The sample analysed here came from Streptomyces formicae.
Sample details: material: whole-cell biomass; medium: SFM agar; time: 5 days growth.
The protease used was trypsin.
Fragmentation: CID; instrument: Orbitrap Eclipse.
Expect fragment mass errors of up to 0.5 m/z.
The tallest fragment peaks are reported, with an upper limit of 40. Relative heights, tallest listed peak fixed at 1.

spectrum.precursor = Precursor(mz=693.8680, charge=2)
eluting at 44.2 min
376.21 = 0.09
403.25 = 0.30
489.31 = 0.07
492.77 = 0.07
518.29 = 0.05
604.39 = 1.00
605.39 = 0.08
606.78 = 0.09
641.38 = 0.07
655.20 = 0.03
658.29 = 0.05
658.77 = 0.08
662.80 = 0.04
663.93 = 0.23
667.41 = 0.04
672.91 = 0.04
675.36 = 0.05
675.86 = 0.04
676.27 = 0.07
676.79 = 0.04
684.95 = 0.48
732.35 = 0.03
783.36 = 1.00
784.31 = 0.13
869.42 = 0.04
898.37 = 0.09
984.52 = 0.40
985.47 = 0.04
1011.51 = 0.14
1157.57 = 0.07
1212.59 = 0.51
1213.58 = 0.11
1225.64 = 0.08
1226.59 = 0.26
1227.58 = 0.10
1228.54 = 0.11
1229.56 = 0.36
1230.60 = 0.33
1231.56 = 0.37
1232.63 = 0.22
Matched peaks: {"403.25": "y3", "518.29": "y4", "655.20": "y5", "783.36": "y7", "898.37": "y8", "1011.51": "y9", "376.21": "b1", "489.31": "b2", "604.39": "b3", "675.36": "b4", "732.35": "b5", "869.42": "b6", "984.52": "b7", "492.77": "b7++", "1212.59": "b9", "606.78": "b9++", "684.95": "precursor-H2O++", "605.39": "b3 M+1", "784.31": "y7 M+1", "985.47": "b7 M+1", "1213.58": "b9 M+1"}
Putative IDs: {"(tmtpro)-AIDAGHDLDR": "fair, 80%", "(tmtpro)-ALDAGHDLDR": "speculative, 20%"}
The sequence fits with Ile and with Leu.